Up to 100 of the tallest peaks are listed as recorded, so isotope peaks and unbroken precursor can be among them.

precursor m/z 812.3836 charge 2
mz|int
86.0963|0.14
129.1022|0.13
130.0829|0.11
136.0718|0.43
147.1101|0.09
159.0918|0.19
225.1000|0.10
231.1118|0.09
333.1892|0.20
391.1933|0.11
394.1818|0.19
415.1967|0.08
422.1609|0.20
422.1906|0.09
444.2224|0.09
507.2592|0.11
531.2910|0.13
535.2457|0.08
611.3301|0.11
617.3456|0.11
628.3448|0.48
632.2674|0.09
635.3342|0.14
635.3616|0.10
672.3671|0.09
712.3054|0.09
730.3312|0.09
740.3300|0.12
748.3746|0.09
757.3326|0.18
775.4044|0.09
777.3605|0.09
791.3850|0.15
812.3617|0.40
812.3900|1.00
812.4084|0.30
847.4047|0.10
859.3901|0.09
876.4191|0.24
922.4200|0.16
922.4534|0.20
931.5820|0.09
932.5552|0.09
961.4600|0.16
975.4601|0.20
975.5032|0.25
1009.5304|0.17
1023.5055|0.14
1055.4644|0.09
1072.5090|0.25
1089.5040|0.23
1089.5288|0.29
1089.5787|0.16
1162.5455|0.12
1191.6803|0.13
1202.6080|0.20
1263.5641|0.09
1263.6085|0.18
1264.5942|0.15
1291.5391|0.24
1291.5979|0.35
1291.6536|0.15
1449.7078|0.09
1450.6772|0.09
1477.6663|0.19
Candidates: {"[Gln->pyro-Glu]-QFYINVEREEWK": 0.99}
Calculated mass: 1622.7729 Da | Mass error: -12.5 ppm | Matched intensity: 44% | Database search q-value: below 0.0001
What each peak is: y1 at 147.11 | y2 at 333.19 | y6 at 876.42 | y7 at 975.50 | y8 at 1089.53 | y9 at 1202.61 | b3 at 422.16 | b4 at 535.25 | b6 at 748.37 | b9 at 1162.55 | b10 at 1291.60 | b11 at 1477.67 | y1-H2O at 129.10 | y3-H2O at 444.22 | y8-NH3 at 1072.51 | b5-NH3 at 632.27 | b7-H2O at 859.39 | b11-H2O^2+ at 730.33 | a2 at 231.11 | a3 at 394.18 | a4 at 507.26 | parent^2+ at 812.39 | int YIN at 391.19 | L/I immonium at 86.10 | W immonium at 159.09

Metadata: The sample originates from Homo sapiens. One-shot shotgun proteome profiling of a human induced pluripotent stem cell line without prefractionation, using a long monolithic silica C18 capillary column and a long gradient. Measurements were made in triplicate to build a customised protein database. Sample details: strain: 201B7 induced pluripotent stem cell line (passage 32); material: cell lysate tryptic digest. Protease for the digest: trypsin. Data acquired on TripleTOF 5600.